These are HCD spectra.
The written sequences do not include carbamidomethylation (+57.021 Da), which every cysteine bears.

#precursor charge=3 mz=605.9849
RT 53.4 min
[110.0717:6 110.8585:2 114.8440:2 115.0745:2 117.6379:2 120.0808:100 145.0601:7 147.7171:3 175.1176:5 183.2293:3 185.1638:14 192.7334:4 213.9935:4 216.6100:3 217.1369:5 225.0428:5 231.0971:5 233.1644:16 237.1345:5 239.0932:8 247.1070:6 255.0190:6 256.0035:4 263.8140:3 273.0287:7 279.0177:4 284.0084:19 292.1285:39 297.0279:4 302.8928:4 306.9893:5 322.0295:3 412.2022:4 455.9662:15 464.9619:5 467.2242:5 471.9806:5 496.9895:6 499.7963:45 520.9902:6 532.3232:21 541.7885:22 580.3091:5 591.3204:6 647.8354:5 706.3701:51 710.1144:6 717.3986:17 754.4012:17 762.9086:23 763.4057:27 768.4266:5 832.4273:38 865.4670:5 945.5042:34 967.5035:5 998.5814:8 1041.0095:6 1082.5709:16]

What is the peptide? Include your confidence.
SGFLTEVHLDGQPFLR
Reliability: 99%
Alternative assignments: none found

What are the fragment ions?
imm. H = 110.0717, imm. F = 120.0808, b2 = 145.0601, y1 = 175.1176, int(TE) = 231.0971, int(VH) = 237.1345, b3 = 292.1285, int(TEVH) = 467.2242, y4 = 532.3232, y9++ = 541.7885, y10++ = 591.3204, y12++ = 706.3701, y6 = 717.3986, y13-NH3++ = 754.4012, y13++ = 762.9086, y13++ 13C = 763.4057, y7 = 832.4273, y8 = 945.5042, y9 = 1082.5709

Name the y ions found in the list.
y1, y4, y6, y7, y8, y9, y10, y12 and y13.